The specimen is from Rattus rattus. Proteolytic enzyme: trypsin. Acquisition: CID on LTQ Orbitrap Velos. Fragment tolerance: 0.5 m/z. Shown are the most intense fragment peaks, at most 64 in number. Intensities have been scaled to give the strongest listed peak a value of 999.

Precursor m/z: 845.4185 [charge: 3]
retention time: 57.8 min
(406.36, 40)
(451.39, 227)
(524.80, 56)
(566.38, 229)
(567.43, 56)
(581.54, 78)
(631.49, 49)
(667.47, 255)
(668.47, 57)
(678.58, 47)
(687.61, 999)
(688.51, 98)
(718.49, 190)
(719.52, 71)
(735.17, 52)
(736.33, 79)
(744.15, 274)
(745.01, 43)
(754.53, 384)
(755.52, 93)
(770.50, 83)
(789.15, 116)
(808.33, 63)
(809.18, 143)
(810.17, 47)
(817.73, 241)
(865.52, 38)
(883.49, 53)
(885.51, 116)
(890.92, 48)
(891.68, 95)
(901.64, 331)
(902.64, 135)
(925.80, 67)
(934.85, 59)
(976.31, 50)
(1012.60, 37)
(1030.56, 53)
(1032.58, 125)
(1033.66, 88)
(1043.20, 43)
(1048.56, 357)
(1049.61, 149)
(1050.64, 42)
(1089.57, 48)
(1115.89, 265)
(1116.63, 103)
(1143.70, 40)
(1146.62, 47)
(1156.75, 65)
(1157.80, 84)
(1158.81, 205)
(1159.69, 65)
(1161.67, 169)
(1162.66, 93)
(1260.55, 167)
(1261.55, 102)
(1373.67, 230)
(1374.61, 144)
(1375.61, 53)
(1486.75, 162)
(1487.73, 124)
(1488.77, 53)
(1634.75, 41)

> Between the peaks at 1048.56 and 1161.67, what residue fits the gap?
The peaks are 113.11 apart, matching leucine or isoleucine (L/I) with residue mass 113.08.

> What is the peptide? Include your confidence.
[+304.2054]-TC[+57.0215]GFDFGGNIIM[+15.9949]FSTDK[+304.2054] 0.99

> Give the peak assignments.
451.39 is y1 +K[+304.2054] | 667.47 is y3 +TD | 754.53 is y4 +S | 901.64 is y5 +F | 1048.56 is y6 +M[+15.9949] | 524.80 is y6²⁺ | 1161.67 is y7 +I | 581.54 is y7²⁺ | 406.36 is b1 +[+304.2054]-T | 770.50 is b4 +C[+57.0215]GF | 885.51 is b5 +D | 1032.58 is b6 +F | 1089.57 is b7 +G | 1146.62 is b8 +G | 1260.55 is b9 +N | 1373.67 is b10 +I | 687.61 is b10²⁺ | 1486.75 is b11 +I | 744.15 is b11²⁺ | 817.73 is b12²⁺ +M[+15.9949] | 890.92 is b13²⁺ +F | 1030.56 is y6-H2O | 1143.70 is y7-H2O | 678.58 is b10-H2O²⁺ | 735.17 is b11-H2O²⁺ | 566.38 is y2 or b2 | 668.47 is y3 iso1 | 755.52 is y4 iso1 | 902.64 is y5 iso1 | 1033.66 is b6 iso1 | 1049.61 is y6 iso1 | 1162.66 is y7 iso1 | 1261.55 is b9 iso1 | 1374.61 is b10 iso1 | 1487.73 is b11 iso1

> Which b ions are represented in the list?
b1, b4, b5, b6, b7, b8, b9, b10, b11, b12 and b13.

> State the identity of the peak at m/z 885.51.
m/z 885.51: b5, the first 5 residues (TCGFD), charge 1+.

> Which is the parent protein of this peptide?
Eukaryotic translation initiation factor 3 subunit I (Eif3i, B0BNA7, Rattus norvegicus), residues 98 to 114.